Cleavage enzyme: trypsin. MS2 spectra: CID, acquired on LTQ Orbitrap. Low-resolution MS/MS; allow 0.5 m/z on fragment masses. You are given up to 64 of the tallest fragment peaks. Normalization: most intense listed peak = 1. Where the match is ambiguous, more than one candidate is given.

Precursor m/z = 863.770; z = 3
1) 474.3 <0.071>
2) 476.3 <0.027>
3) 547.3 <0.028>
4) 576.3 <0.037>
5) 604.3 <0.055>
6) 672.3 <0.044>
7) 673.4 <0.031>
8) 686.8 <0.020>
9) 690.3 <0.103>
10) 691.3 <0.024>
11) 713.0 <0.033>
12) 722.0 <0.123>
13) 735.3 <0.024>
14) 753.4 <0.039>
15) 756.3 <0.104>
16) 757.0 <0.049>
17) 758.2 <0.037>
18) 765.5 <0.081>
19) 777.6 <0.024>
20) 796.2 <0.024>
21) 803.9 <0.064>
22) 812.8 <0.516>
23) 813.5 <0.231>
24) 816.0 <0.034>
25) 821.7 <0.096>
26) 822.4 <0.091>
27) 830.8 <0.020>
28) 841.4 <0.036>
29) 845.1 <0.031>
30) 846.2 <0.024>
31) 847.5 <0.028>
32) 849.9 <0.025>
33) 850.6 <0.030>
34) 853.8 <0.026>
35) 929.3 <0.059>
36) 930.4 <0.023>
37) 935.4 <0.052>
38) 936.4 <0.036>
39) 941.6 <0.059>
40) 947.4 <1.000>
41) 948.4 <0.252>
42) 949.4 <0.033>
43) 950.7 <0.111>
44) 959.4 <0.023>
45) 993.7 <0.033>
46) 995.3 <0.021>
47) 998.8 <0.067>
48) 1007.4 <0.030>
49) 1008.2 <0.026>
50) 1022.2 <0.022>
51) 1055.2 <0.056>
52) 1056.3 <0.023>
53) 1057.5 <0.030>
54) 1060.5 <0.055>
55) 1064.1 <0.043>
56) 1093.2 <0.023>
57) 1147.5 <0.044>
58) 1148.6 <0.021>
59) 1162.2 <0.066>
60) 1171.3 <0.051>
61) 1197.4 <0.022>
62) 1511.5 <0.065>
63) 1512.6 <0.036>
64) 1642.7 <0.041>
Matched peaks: 476.3 is y4, 547.3 is y5, 576.3 is b5, 604.3 is y6, 672.3 is b6-H2O, 690.3 is b6, 691.3 is b6 isotope, 722.0 is b14++, 735.3 is y7, 756.3 is b15-H2O++, 765.5 is b15++, 812.8 is b16-H2O++, 816.0 is y16++, 821.7 is b16++, 841.4 is b8-NH3, 929.3 is y9-H2O, 947.4 is y9, 948.4 is y9 isotope, 950.7 is y19++, 959.4 is b9, 993.7 is b19++, 1007.4 is y20++, 1022.2 is b20++, 1057.5 is b21++, 1060.5 is y10, 1064.1 is y21++, 1093.2 is b22++, 1147.5 is y11, 1171.3 is y23++, 1642.7 is b16
Proposed sequence: TFDVLNPATGELLASLPDMGAAETR (confidence 0.99)
Elemental formula: C112H181N29O39S; Theoretical neutral mass: 2588.2792 Da; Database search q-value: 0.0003